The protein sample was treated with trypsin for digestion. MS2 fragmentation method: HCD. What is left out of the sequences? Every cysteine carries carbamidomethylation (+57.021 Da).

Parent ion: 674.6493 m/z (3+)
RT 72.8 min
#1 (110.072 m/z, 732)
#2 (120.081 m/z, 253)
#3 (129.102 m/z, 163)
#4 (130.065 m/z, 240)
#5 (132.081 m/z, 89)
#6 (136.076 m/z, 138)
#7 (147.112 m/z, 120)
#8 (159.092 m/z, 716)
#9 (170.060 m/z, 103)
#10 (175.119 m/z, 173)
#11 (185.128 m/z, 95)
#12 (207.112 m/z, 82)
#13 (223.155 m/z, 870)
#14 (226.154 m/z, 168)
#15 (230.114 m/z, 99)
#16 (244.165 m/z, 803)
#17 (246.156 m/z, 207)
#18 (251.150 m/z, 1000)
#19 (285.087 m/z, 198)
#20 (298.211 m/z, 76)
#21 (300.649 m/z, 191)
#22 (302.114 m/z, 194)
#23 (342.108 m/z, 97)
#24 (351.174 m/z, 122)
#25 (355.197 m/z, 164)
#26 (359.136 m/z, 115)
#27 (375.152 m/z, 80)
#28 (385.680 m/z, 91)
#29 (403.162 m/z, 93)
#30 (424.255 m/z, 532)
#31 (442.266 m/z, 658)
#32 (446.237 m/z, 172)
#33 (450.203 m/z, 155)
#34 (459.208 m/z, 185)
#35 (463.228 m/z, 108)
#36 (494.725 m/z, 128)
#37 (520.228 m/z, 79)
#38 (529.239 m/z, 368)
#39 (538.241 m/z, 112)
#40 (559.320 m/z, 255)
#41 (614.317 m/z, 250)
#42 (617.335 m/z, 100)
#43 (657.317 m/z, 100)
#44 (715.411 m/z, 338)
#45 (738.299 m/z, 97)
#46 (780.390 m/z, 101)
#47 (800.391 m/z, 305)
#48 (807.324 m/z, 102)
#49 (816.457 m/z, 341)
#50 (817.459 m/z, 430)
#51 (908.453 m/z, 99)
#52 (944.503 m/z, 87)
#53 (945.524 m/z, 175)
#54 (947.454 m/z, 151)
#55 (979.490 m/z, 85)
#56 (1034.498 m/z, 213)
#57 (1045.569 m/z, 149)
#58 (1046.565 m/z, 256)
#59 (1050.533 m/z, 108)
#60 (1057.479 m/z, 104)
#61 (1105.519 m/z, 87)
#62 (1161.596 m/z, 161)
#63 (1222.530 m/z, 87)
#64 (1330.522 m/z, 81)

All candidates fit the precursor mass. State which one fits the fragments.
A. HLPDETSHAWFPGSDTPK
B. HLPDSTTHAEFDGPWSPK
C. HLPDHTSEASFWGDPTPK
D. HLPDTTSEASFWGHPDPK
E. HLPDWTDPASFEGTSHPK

Candidate C. b and y ions with a match: 9 for A, 4 for B, 16 for C, 4 for D and 4 for E.

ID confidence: 99%
Peak assignments: [(147.112, "y1"), (244.165, "y2"), (442.266, "y4"), (614.317, "y6"), (800.391, "y7"), (947.454, "y8"), (1034.498, "y9"), (1105.519, "y10"), (251.150, "b2"), (463.228, "b4"), (300.649, "b5++"), (351.174, "b6++"), (459.208, "b8++"), (494.725, "b9++"), (538.241, "b10++"), (1222.530, "b11"), (129.102, "y1-H2O"), (226.154, "y2-H2O"), (424.255, "y4-H2O"), (385.680, "b7-H2O++"), (450.203, "b8-H2O++"), (1057.479, "b10-H2O"), (529.239, "b10-H2O++"), (223.155, "a2"), (359.136, "internal-WGD"), (375.152, "internal-SEAS"), (110.072, "Imm-H"), (120.081, "Imm-F"), (159.092, "Imm-W")]